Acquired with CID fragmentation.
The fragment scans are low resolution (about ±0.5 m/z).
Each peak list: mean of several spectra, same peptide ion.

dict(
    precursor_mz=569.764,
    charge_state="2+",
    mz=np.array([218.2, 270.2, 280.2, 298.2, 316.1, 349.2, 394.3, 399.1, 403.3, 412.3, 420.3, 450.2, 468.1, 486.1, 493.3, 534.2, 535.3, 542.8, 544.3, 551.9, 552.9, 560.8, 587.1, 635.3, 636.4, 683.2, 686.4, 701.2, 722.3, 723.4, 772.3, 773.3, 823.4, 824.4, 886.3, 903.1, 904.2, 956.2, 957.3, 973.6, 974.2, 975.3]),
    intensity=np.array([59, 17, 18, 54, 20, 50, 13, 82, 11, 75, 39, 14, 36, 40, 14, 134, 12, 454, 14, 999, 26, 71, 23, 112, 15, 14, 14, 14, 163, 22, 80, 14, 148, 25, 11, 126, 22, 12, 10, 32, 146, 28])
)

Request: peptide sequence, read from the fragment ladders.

Precursor m/z 569.764, charge 2+, neutral mass 1137.513 Da.

y-ion ladder, read starting at the C-terminus, from H2O plus a proton (19.018):
y2 218.2: +199.2 = a mass that would fit A + K/Q
y3 349.2: +131.0 = M
y4 420.3: +71.1 = A
y5 534.2: +113.9 = N
y6 635.3: +101.1 = T
y7 722.3: +87.0 = S
y8 823.4: +101.1 = T
Mass difference, last y ion to MH+: 315.1 = a mass that would fit E + W

Reading, N- to C-terminus: <gap 315.1>TSTNAM<gap 199.2> (unresolved stretches are given as masses).

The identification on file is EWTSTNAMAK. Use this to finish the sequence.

315.1 Da is EW, whose residues add up to 315.122.
199.2 Da is AK, whose residues add up to 199.132.
Its calculated mass is 1137.512 Da, and the precursor gives 1137.513.

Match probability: 99%
Annotation:
  218.2 y2
  298.2 b2-H2O
  349.2 y3
  399.1 b3-H2O
  412.3 y8 2+
  420.3 y4
  486.1 b4-H2O
  534.2 y5
  535.3 y5 iso1
  560.8 p-H2O 2+
  587.1 b5-H2O
  635.3 y6
  636.4 y6 iso1
  722.3 y7
  723.4 y7 iso1
  772.3 b7-H2O
  823.4 y8
  824.4 y8 iso1